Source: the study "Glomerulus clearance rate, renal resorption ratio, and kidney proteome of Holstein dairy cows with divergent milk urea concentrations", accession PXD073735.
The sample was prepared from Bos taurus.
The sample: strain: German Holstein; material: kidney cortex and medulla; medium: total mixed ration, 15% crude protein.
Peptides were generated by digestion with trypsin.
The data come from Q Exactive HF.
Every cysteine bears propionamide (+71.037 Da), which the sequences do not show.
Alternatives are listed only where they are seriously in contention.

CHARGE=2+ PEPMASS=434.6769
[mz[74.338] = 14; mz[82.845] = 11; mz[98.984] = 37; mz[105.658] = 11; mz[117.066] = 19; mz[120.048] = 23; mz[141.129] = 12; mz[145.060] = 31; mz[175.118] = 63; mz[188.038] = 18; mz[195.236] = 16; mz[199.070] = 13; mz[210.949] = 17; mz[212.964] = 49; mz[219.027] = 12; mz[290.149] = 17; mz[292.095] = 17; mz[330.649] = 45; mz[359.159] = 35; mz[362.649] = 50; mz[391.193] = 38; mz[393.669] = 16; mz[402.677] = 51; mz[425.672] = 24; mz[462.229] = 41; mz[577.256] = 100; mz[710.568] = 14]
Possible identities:
#1 SGM[Oxidation]DATDR: confident
Modified residues: oxidation on M3
Chemical formula: C31H53N11O16S
Error: +0.0 ppm
Cleavages seen: 5 of 7
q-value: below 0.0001
From protein: Sulfatase N-terminal domain-containing protein (LOC516494, A0ABI0NMJ8)
Neutral mass: 867.339 Da
Assignments:
577.26  y5
175.12  y1
402.68  parent-CH4SO^2+
362.65  y6^2+
330.65  y6-CH4SO^2+
462.23  y4
391.19  y3
145.06  b2
425.67  parent-H2O^2+
117.07  a2
292.10  b3